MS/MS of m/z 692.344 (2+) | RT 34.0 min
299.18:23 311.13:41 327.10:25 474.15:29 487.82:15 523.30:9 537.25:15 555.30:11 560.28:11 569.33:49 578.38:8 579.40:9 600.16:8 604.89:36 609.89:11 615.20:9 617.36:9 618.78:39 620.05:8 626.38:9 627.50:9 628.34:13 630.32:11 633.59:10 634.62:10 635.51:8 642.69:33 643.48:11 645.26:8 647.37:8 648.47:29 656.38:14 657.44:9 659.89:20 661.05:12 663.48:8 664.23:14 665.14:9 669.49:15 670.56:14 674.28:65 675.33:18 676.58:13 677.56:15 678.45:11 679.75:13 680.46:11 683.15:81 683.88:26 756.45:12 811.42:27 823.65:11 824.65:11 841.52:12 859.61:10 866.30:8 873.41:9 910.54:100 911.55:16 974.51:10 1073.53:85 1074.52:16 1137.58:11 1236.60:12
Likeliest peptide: VPTERDLVYYE
Match confidence: 0.99
Share of listed intensity explained: 40%
Cleavage: one end was not made by the enzyme
Order not fixed by the main ion series: P2-L7
Labelled peaks:
299.18 23 ?
311.13 41 y2
327.10 25 ?
474.15 29 y3
487.82 15 ?
523.30 9 ?
537.25 15 ?
555.30 11 a5 or y4-18
560.28 11 ?
569.33 49 ?
578.38 8 ?
579.40 9 ?
600.16 8 ?
604.89 36 ?
609.89 11 ?
615.20 9 ?
617.36 9 ?
618.78 39 b10^2
620.05 8 ?
626.38 9 ?
627.50 9 ?
628.34 13 ?
630.32 11 ?
633.59 10 ?
634.62 10 ?
635.51 8 ?
642.69 33 y10^2
643.48 11 ?
645.26 8 ?
647.37 8 ?
648.47 29 ?
656.38 14 ?
657.44 9 ?
659.89 20 ?
661.05 12 ?
663.48 8 ?
664.23 14 ?
665.14 9 ?
669.49 15 ?
670.56 14 ?
674.28 65 ?
675.33 18 ?
676.58 13 ?
677.56 15 ?
678.45 11 ?
679.75 13 ?
680.46 11 ?
683.15 81 precursor-18^2
683.88 26 ?
756.45 12 ?
811.42 27 b7
823.65 11 ?
824.65 11 ?
841.52 12 ?
859.61 10 ?
866.30 8 ?
873.41 9 ?
910.54 100 b8
911.55 16 b8 M+1
974.51 10 ?
1073.53 85 b9
1074.52 16 b9 M+1
1137.58 11 ?
1236.60 12 b10

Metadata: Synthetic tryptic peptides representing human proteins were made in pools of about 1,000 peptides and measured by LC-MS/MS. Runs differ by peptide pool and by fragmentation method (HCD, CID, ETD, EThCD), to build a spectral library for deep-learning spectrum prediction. Sample details: run type: standard; material: synthetic tryptic peptide pool. Run on Orbitrap Fusion ETD, fragmented with CID. The fragment scans are low resolution (about ±0.5 m/z). The sample consists of synthetic peptides.